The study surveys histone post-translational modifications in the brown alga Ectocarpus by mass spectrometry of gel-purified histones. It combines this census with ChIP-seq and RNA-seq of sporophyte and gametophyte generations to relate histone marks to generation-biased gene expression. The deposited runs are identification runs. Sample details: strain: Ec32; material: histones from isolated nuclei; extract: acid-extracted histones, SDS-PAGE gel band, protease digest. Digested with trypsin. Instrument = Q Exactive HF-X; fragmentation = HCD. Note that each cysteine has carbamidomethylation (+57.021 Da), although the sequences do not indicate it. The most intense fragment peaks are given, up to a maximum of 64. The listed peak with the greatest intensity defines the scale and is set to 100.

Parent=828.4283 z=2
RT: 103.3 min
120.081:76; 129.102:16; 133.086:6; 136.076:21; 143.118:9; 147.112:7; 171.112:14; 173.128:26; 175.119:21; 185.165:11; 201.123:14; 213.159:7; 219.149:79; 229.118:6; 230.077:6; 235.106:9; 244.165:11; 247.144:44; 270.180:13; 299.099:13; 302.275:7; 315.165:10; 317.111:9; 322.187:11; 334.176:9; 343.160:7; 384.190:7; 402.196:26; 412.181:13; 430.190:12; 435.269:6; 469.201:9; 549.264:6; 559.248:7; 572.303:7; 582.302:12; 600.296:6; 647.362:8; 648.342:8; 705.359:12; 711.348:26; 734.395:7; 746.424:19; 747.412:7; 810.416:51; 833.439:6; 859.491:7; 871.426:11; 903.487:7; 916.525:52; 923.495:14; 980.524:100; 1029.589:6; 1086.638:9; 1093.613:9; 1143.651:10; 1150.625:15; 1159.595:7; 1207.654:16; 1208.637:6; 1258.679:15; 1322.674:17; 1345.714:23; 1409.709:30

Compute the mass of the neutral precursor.
It is 1654.842 Da, since (m/z − 1.00728) × 2 gives that value.

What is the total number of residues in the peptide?
Peptide length = 15 residues.

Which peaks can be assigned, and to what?
y1 +R at 175.119, y2 +F at 322.187, y3 +L at 435.269, y4 +M[Oxidation] at 582.302, y5 +E at 711.348, y6 +V at 810.416, y7 +I at 923.495, y8 +G at 980.524, y9 +I at 1093.613, y10 +G at 1150.625, y11 +G at 1207.654, y12 +N[Deamidated] at 1322.674, y13 +S at 1409.709, y13^2+ at 705.359, b2 +VF at 247.144, b3 +S at 334.176, y8-CH4SO at 916.525, y11-CH4SO at 1143.651, y12-CH4SO at 1258.679, y13-CH4SO at 1345.714, a2 at 219.149, GI-CO internal at 143.118, GI internal at 171.112, IV-CO internal at 185.165, VE-CO internal at 201.123, IV internal at 213.159, VE internal at 229.118, N[Deamidated]GG internal at 230.077, FS internal at 235.106, GIV internal at 270.180, SN[Deamidated]GG internal at 317.111, N[Deamidated]GGI internal at 343.160, immonium F at 120.081

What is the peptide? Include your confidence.
- VFSN[Deamidated]GGIGIVEM[Oxidation]LFR	confident, 98%

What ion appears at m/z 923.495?
The ion y7 accounts for m/z 923.495: the last 7 residues (IVEMLFR), charge 1+.